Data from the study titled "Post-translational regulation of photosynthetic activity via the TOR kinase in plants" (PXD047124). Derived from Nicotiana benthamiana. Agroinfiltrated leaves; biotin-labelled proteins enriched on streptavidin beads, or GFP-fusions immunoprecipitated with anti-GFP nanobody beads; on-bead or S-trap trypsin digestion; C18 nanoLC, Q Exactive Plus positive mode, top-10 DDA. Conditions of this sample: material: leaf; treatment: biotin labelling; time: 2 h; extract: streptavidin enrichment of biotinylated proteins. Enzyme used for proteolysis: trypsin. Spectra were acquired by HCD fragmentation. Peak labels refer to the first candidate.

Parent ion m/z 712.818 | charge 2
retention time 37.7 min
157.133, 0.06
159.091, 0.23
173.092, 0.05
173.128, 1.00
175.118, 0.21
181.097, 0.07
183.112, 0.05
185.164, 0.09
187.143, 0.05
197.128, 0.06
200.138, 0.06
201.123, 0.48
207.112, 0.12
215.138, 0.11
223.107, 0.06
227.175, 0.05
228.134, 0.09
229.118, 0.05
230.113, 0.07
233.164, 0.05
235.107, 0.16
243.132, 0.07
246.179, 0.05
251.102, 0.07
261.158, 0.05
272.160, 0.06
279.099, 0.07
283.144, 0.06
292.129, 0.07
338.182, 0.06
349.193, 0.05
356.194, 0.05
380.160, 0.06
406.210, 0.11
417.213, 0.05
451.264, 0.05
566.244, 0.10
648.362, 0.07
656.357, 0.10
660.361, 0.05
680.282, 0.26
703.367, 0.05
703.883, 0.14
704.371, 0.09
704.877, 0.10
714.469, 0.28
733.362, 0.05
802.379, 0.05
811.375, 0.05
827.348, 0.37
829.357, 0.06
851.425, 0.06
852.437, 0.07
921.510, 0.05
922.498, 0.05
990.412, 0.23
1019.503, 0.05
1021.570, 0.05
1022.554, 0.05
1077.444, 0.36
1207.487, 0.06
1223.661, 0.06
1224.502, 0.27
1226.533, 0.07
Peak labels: 246.179: y(2), 406.210: y(3), 566.244: y(4), 680.282: y(5), 827.348: y(6), 990.412: y(7), 1077.444: y(8), 1224.502: y(9), 201.123: b(2), 1207.487: y(9)-17, 183.112: b(2)-18, 417.213: b(4)-18, 173.128: a(2), 207.112: internal FS-28, 223.107: internal SY-28, 233.164: internal IF-28, 235.107: internal FS, 251.102: internal SY, 261.158: internal IF
Shortlist:
1. SIFSYFNC[Carbamidomethyl]C[Carbamidomethyl]VK (99%)
Calculated mass: 1423.6264 Da; Matched intensity: 53%; Cleavages seen: 8 of 10; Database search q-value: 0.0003; Measured neutral mass: 1423.621 Da; Stretches of unproven order: S1-I2, V10-K11